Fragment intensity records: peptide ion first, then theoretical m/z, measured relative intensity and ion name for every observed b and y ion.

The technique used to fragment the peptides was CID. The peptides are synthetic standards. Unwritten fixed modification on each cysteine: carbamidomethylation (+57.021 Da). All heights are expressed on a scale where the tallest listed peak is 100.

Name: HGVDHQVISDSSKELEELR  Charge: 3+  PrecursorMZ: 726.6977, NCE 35
	273.648,5 <y4^2>
	288.203,57 <y2>
	294.156,8 <b3>
	330.190,3 <y5^2>
	337.654,43 <b6^2>
	387.188,32 <b7^2>
	394.711,14 <y6^2>
	409.183,38 <b4>
	417.246,27 <y3>
	443.730,24 <b8^2>
	458.759,19 <y7^2>
	487.246,14 <b9^2>
	502.275,16 <y8^2>
	544.760,11 <b10^2>
	546.242,81 <b5>
	588.276,24 <b11^2>
	603.304,24 <y10^2>
	646.820,27 <y11^2>
	659.372,41 <y5>
	674.300,43 <b6>
	695.839,68 <b13^2>
	703.362,59 <y12^2>
	752.896,19 <y13^2>
	760.360,19 <b14^2>
	773.369,41 <b7>
	788.415,65 <y6>
	816.902,30 <b15^2>
	816.926,19 <y14^2>
	881.424,27 <b16^2>
	885.455,86 <y15^2>
	886.453,41 <b8>
	916.510,19 <y7>
	942.969,35 <y16^2>
	945.945,100 <b17^2>
	973.485,11 <b9>
	992.503,43 <y17^2>
	1002.487,22 <b18^2>
	1003.542,30 <y8>
	1021.013,86 <y18^2>
	1088.512,38 <b10>
	1090.574,32 <y9>
	1175.544,8 <b11>
	1205.601,8 <y10>
	1262.576,5 <b12>
	1292.633,32 <y11>
	1405.717,14 <y12>

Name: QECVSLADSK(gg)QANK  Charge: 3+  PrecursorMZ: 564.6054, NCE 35
	230.629,4 <y4^2>
	258.108,4 <b2>
	261.156,12 <y2>
	332.193,8 <y3>
	351.698,6 <y5^2>
	395.214,36 <y6^2>
	418.139,2 <b3>
	452.728,20 <y7^2>
	460.251,17 <y4>
	488.246,41 <y8^2>
	517.208,16 <b4>
	544.788,32 <y9^2>
	588.304,100 <y10^2>
	604.240,2 <b5>
	616.782,2 <b10^2>
	637.839,49 <y11^2>
	680.812,7 <b11^2>
	702.389,10 <y5>
	716.330,7 <b12^2>
	717.324,30 <b6>
	773.352,15 <b13^2>
	782.375,4 <y13^2>
	788.361,10 <b7>
	789.421,13 <y6>
	903.388,3 <b8>
	904.448,10 <y7>
	975.485,4 <y8>

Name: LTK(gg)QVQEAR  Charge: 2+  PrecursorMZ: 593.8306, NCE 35
	175.119,3 <y1>
	215.139,2 <b2>
	246.156,8 <y2>
	301.666,1 <y5^2>
	342.706,1 <b5^2>
	375.199,19 <y3>
	457.277,16 <b3>
	471.256,3 <b7^2>
	486.765,95 <y7^2>
	503.257,31 <y4>
	506.775,1 <b8^2>
	537.289,53 <y8^2>
	585.336,100 <b4>
	602.326,24 <y5>
	684.404,11 <b5>
	730.384,31 <y6>
	812.462,8 <b6>
	941.505,7 <b7>
	972.522,7 <y7>
	1012.542,6 <b8>
	1073.570,1 <y8>